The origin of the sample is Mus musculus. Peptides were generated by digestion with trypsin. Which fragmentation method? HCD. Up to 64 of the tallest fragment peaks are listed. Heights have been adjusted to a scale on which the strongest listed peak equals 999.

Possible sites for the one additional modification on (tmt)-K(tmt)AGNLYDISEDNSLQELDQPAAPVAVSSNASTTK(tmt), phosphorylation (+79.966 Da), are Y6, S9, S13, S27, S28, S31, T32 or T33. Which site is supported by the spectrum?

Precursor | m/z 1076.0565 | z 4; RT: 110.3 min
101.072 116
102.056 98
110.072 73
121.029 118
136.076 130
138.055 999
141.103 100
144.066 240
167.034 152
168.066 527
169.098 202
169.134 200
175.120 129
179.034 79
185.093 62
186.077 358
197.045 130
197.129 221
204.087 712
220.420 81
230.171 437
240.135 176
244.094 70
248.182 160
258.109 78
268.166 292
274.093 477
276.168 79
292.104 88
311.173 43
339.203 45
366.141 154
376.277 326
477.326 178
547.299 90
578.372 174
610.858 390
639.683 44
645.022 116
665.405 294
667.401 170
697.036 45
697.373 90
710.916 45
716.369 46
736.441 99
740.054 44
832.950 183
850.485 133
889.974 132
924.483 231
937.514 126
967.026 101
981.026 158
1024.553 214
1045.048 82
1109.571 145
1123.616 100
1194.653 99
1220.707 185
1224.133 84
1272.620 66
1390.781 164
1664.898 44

(tmt)-K(tmt)AGNLYDISEDNS(ph)LQELDQPAAPVAVSSNASTTK(tmt), with S13 as the site. S13, not S9, is consistent with b9²⁺ at 710.916, b11²⁺ at 832.950 and b12²⁺ at 889.974. Judged by b7²⁺ at 610.858, b11²⁺ at 832.950 and b7 at 1220.707, the fit is to S13 and not to Y6. Fits S13, not S27: y8 at 1024.553, y9 at 1123.616 and y12 at 1390.781.

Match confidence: 99%
Interpreted peaks:
230.171	cleaved tag
610.858	b7²⁺
376.277	y1
665.405	y4
268.166	int APV
924.483	b13-H3PO4²⁺
1024.553	y8
1220.707	b7
832.950	b11²⁺
477.326	y2
240.135	int PAA
578.372	y3
667.401	b8²⁺
1390.781	y12
981.026	b14-H3PO4²⁺
1109.571	b16-H3PO4²⁺
850.485	y6
889.974	b12²⁺
136.076	imm Y
937.514	y7
101.072	imm Q
1123.616	y9
736.441	y5
1194.653	y10
102.056	imm E
1045.048	b15-H3PO4²⁺
1272.620	b18²⁺
710.916	b9²⁺
339.203	int AAPV
1664.898	b11